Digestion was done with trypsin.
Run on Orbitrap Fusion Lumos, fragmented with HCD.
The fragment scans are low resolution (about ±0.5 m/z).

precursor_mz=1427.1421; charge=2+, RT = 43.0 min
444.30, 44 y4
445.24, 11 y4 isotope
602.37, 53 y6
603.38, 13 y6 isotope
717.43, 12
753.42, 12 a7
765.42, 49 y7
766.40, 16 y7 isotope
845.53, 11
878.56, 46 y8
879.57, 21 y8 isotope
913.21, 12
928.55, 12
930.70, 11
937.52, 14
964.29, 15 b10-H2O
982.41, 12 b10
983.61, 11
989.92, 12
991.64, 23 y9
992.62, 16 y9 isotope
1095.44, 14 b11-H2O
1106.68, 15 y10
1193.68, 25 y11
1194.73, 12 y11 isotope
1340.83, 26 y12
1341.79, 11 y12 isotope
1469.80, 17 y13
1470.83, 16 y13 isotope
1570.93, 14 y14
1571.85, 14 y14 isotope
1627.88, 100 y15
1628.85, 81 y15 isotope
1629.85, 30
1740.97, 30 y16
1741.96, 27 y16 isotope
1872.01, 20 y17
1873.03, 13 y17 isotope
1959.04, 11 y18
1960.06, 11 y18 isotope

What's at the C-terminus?
Arginine (R).

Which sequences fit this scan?
  TSM(+15.99)SDGWGGSMIGTEFSDILYGTPTAR (probable)

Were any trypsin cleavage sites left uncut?
Zero.

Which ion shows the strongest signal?
The peak at m/z 1627.88 is y15: the last 15 residues (GTEFSDILYGTPTAR), charge 1+.

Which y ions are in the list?
y4, y6, y7, y8, y9, y10, y11, y12, y13, y14, y15, y16, y17 and y18.